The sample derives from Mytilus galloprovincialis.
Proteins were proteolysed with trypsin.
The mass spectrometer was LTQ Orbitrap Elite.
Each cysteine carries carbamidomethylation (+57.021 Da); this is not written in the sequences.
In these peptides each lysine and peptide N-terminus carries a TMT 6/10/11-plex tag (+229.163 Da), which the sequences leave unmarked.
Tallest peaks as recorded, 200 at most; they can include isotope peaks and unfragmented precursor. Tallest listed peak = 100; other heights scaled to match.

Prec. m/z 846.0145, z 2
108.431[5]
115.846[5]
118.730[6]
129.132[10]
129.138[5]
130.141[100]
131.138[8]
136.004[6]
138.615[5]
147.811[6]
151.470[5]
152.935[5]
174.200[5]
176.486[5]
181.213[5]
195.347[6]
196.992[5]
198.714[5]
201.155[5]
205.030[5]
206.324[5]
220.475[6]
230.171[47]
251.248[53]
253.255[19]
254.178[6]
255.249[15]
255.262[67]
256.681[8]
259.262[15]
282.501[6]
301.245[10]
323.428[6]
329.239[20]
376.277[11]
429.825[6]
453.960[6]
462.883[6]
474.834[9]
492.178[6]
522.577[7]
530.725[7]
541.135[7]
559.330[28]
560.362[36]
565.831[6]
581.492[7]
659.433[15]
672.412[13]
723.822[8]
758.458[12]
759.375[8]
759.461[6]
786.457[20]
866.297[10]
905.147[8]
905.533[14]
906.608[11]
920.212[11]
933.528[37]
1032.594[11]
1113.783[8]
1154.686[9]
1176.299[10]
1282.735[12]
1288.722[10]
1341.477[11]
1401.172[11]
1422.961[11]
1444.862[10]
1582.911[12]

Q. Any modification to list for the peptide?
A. No modifications to list.

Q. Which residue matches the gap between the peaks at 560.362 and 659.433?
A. The gap equals 99.071 and corresponds to valine (V), which has a residue mass of 99.068.

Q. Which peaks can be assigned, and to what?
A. 376.28 [y1 +K], 560.36 [y3 +PS], 659.43 [y4 +V], 329.24 [b1 +V], 559.33 [b3 +TE], 672.41 [b4 +L], 786.46 [b5 +N], 933.53 [b6 +F], 1032.59 [b7 +V], 301.25 [a1], 758.46 [a5], 905.53 [a6], 230.17 [tag ion], 129.13 [reporter], 129.14 [reporter], 130.14 [reporter], 131.14 [reporter], 759.46 [a5 iso1]

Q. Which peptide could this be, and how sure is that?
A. {"VTELNFVVPSK": "secure, 99%"}

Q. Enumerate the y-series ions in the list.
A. y1, y3 and y4.

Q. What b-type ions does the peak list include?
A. b1, b3, b4, b5, b6 and b7.

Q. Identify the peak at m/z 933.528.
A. Peak at m/z 933.528, assigned b6: the first 6 residues (VTELNF), charge 1+.

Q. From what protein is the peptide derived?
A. Integrin alpha 9 (MGAL_10B013679, A0A8B6HJY6), residues 742 to 752.